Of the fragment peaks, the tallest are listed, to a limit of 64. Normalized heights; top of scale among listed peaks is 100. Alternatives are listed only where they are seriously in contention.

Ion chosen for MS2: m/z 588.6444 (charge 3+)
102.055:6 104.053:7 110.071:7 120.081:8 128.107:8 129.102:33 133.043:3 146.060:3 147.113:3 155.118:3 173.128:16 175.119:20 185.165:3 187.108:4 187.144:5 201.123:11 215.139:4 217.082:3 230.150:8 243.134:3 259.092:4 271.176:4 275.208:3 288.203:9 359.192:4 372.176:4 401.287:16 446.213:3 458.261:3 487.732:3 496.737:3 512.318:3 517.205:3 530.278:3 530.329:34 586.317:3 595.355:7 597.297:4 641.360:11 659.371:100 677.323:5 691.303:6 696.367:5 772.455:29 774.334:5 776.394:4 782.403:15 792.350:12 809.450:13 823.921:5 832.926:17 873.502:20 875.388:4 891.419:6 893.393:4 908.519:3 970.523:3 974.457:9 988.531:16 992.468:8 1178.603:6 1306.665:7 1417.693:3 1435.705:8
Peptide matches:
* VTKEQW[+3.9949]DTIEELIR (prob. 90%)
Bond coverage: 13 of 13; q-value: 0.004; Taxon: Homo sapiens; Observed mass: 1762.911 Da; Residues the ladder does not order: none
Annotated peaks:
  175.119 y1
  288.203 y2
  401.287 y3
  530.329 y4
  659.371 y5
  772.455 y6
  873.502 y7
  988.531 y8
  1178.603 y9
  1306.665 y10
  1435.705 y11
  782.403 y12++
  832.926 y13++
  201.123 b2
  458.261 b4
  586.317 b5
  776.394 b6
  891.419 b7
  446.213 b7++
  992.468 b8
  496.737 b8++
  271.176 y2-NH3
  512.318 y4-H2O
  641.360 y5-H2O
  970.523 y8-H2O
  1417.693 y11-H2O
  823.921 y13-H2O++
  974.457 b8-H2O
  487.732 b8-H2O++
  173.128 a2
  187.144 internal TI-CO
  215.139 internal TI
  217.082 internal DT
  230.150 internal TK
  243.134 internal IE
  259.092 internal EE
  359.192 internal TKE
  372.176 internal IEE
  102.055 immonium E

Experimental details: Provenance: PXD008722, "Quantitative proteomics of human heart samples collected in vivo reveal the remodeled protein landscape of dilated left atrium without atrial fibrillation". Source organism: Homo sapiens. The sample: material: right atrium biopsy; clinical group: mitral valve regurgitation; fraction: 9. The proteins were cleaved with trypsin. Spectra from Q Exactive, fragmentation method HCD.